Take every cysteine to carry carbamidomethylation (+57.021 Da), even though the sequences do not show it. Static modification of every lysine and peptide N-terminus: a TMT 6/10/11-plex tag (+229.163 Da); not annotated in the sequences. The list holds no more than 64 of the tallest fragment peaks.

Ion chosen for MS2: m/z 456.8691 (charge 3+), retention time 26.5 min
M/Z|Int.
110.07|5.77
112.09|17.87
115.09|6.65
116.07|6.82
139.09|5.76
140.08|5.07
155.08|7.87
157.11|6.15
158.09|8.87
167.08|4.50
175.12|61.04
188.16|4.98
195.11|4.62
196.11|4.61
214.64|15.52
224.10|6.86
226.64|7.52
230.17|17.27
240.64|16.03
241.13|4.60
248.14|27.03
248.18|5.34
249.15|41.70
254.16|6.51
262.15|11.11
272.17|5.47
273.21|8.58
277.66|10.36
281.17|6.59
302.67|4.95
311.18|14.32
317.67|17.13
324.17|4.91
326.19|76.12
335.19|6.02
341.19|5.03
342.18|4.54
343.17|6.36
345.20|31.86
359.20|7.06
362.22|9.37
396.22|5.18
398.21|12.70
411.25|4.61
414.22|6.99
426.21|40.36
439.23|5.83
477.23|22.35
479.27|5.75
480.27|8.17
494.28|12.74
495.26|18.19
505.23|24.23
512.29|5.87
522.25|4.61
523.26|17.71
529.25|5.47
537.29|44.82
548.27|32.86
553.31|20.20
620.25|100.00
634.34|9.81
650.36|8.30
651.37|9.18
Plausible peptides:
1) DCDPGS[Phospho]PRR (0.99)
Modified residues: phosphorylation on S6; Molecular formula: C48[13C]4H87N17[15N]O21PS; Precursor error: -0.1 ppm; Cleavages seen: 5 of 8; Protein: Vigilin (HDLBP, Q00341); Protein positions: 939-947; Species: Homo sapiens; Precursor neutral mass: 1367.585 Da; Order not shown by the fragments: P4-S6, P7-R8
Peak identities:
m/z 112.09: immonium R-NH3
m/z 155.08: int PG
m/z 157.11: y1-H2O
m/z 158.09: y1-NH3
m/z 175.12: y1
m/z 214.64: y3++
m/z 230.17: tag ion
m/z 249.15: y4-H3PO4++
m/z 254.16: int PR
m/z 277.66: y5-H3PO4++
m/z 326.19: y6-H3PO4++
m/z 345.20: b1
m/z 411.25: y3-NH3
m/z 477.23: a2
m/z 505.23: b2
m/z 620.25: b3
m/z 651.37: y6-H3PO4

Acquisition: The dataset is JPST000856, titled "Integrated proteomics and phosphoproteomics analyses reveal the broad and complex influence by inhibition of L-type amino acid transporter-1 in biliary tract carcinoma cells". Organism(s): Homo sapiens. Sample conditions: strain: KKU-100; material: biliary tract cancer cells; extract: IMAC phosphopeptide enrichment. The protease here was trypsin. MS used: Q Exactive.